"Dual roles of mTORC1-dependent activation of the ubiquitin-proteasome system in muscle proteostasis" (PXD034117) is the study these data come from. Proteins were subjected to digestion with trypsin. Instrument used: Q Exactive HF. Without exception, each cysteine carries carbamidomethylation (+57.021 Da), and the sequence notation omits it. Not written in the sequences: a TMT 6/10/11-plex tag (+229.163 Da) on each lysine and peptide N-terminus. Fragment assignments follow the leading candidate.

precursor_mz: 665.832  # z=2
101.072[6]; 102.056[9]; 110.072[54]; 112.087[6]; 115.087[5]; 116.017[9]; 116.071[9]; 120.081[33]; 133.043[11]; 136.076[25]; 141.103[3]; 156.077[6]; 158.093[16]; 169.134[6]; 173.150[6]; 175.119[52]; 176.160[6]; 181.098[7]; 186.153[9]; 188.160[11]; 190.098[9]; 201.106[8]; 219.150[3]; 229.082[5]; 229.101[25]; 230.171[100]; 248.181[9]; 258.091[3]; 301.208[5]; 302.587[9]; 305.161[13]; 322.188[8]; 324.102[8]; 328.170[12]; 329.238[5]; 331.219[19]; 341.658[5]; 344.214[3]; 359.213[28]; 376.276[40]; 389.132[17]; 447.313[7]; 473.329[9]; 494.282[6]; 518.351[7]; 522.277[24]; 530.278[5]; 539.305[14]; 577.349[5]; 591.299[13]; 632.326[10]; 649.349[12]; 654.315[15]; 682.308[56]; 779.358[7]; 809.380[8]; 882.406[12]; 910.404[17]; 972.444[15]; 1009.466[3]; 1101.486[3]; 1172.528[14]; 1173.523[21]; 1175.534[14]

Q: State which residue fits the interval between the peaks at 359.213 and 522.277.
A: Gap 163.064: tyrosine (Y), residue mass 163.063.

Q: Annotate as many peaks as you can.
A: 102.056 = imm. E | 112.087 = imm. R-NH3 | 120.081 = imm. F | 133.043 = imm. C(cam) | 136.076 = imm. Y | 158.093 = y1-NH3 | 175.119 = y1 | 230.171 = whole tag | 305.161 = y2-NH3 | 322.188 = y2 | 328.170 = internal-PMV | 331.219 = a1 | 359.213 = b1 | 389.132 = internal-CPM | 494.282 = a2 | 522.277 = b2 | 632.326 = y5-NH3 | 649.349 = y5 | 654.315 = a3 | 682.308 = b3 | 779.358 = b4 | 809.380 = y6 | 882.406 = a5 | 910.404 = b5 | 972.444 = y7 | 1009.466 = b6

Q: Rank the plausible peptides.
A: EYCPMVFR
How sure: almost certain, 99%

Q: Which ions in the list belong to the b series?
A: b1, b2, b3, b4, b5 and b6.

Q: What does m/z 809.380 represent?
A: m/z: 809.380 | Ion: y6 | Description: the last 6 residues (CPMVFR), charge 1+